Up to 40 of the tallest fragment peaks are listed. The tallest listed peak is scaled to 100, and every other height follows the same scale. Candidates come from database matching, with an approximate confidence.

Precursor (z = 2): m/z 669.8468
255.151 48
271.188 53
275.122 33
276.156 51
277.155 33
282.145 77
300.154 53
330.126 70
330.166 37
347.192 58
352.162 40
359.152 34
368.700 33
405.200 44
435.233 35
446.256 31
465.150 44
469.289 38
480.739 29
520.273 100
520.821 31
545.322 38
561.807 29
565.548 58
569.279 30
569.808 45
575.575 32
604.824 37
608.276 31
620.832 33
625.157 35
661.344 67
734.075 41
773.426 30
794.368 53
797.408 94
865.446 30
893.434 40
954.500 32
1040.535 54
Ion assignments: y2 at 276.156 | y3 at 347.192 | y4 at 446.256 | y5 at 545.322 | y7 at 797.408 | y9^2 at 520.273 | y10^2 at 569.808 | b3 at 300.154 | b7 at 794.368 | b8 at 893.434 | y3-NH3 at 330.166 | b3-H2O at 282.145 | prec-NH3^2 at 661.344 | internal HDV at 352.162
Peptide call: [+42.0106]-GTVLEHDVVAEK
How sure: almost certain
Modifications: acetylation on the N-terminus
Molecular formula: C58H95N15O21
Precursor error: -2.7 ppm
Protein match: Selenium-binding protein 2-like (LOC101493856, A0A1S2YCQ6)
Observed mass: 1337.679 Da

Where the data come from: Analysis was carried out on timsTOF Pro.